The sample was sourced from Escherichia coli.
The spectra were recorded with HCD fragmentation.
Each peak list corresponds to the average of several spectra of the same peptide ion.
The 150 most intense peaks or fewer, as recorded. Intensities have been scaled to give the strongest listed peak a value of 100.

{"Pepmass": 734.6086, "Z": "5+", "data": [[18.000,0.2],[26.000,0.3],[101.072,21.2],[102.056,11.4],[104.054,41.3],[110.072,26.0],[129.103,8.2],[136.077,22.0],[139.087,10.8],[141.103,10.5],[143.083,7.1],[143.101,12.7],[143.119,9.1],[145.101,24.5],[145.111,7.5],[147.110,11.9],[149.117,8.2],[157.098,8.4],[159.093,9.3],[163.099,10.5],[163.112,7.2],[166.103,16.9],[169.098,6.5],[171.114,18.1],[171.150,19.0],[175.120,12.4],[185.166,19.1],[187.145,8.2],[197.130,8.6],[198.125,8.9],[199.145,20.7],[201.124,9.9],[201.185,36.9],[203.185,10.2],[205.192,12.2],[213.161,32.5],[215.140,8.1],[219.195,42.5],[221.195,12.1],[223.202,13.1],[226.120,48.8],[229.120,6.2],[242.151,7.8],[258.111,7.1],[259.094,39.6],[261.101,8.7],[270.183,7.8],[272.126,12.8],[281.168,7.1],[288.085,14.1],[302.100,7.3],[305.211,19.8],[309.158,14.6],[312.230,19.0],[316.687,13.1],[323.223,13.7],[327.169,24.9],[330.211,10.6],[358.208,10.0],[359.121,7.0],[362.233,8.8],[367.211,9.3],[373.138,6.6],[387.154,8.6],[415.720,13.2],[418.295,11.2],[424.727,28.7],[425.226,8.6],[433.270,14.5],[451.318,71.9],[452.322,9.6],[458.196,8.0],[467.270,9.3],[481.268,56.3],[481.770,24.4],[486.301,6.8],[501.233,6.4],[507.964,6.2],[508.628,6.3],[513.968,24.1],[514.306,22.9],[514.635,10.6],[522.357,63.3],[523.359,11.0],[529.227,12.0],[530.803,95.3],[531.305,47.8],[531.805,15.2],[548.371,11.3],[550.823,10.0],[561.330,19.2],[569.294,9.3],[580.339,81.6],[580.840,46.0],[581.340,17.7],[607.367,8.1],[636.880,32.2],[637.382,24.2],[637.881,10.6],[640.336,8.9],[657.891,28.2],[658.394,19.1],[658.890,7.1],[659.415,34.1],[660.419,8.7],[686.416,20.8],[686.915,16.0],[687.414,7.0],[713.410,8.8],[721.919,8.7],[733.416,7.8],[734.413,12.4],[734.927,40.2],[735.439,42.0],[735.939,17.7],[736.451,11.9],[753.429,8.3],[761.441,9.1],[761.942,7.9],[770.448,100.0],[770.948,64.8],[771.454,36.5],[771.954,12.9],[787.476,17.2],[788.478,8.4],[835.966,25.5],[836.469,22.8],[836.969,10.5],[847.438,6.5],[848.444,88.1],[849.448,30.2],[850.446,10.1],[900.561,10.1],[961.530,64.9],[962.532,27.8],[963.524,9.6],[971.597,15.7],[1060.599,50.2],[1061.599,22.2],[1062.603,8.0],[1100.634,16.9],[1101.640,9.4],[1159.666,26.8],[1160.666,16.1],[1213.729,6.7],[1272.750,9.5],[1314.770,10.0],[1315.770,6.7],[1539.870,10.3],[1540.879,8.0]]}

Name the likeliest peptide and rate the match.
(+304.21)-GAQATDIVVLVVAADDGVMPQTIEAIQHAK(+304.21) (near certain, 99%)

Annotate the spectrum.
- 101.072: imm. Q
- 102.056: imm. E
- 104.054: imm. M
- 110.072: imm. H
- 129.103: internal-GV-28
- 143.083: internal-AA
- 143.119: internal-VA-28
- 157.098: internal-GV
- 171.114: internal-VA
- 171.150: internal-VV-28
- 185.166: internal-IV-28
- 187.145: internal-TI-28
- 197.130: internal-TI-18
- 198.125: internal-PQ-28
- 199.145: internal-VV
- 201.124: internal-DI-28
- 213.161: internal-IV
- 215.140: internal-TI
- 226.120: internal-PQ
- 229.120: internal-DI
- 242.151: internal-IQ
- 258.111: internal-AAD
- 270.183: internal-VVA
- 272.126: internal-DGV
- 288.085: internal-DDG
- 302.100: internal-ADD
- 305.211: cleaved tag
- 309.158: internal-PQT-18
- 312.230: internal-IVV
- 327.169: internal-PQT
- 330.211: y3(2+)
- 359.121: internal-ADDG
- 362.233: b1
- 373.138: internal-AADD
- 387.154: internal-DDGV
- 433.270: b2
- 451.318: y1
- 452.322: y1 iso1
- 486.301: y6(2+)
- 513.968: y11(3+)
- 514.306: y11(3+) iso1
- 514.635: y11(3+) iso2
- 522.357: y2
- 523.359: y2 iso1
- 550.823: y7(2+)
- 561.330: b3
- 569.294: internal-PQTIE
- 607.367: y8(2+)
- 640.336: internal-PQTIEA
- 657.891: y9(2+)
- 658.394: y9(2+) iso1
- 658.890: y9(2+) iso2
- 659.415: y3
- 660.419: y3 iso1
- 713.410: y10-17(2+)
- 721.919: y10(2+)
- 761.441: y11-18(2+)
- 761.942: y11-18(2+) iso1
- 770.448: y11(2+)
- 770.948: y11(2+) iso1
- 771.454: y11(2+) iso2
- 771.954: y11(2+) iso3
- 787.476: y4
- 788.478: y4 iso1
- 835.966: y12(2+)
- 836.469: y12(2+) iso1
- 836.969: y12(2+) iso2
- 848.444: b6
- 849.448: b6 iso1
- 850.446: b6 iso2
- 900.561: y5
- 961.530: b7
- 962.532: b7 iso1
- 963.524: b7 iso2
- 971.597: y6
- 1060.599: b8
- 1061.599: b8 iso1
- 1062.603: b8 iso2
- 1100.634: y7
- 1101.640: y7 iso1
- 1159.666: b9
- 1160.666: b9 iso1
- 1213.729: y8
- 1272.750: b10
- 1314.770: y9
- 1315.770: y9 iso1
- 1539.870: y11
- 1540.879: y11 iso1

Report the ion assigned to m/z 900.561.
m/z 900.561 is labelled y5, which refers to the last 5 residues (IQHAK), charge 1+.

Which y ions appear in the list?
y1, y2, y3, y4, y5, y6, y7, y8, y9, y10, y11 and y12.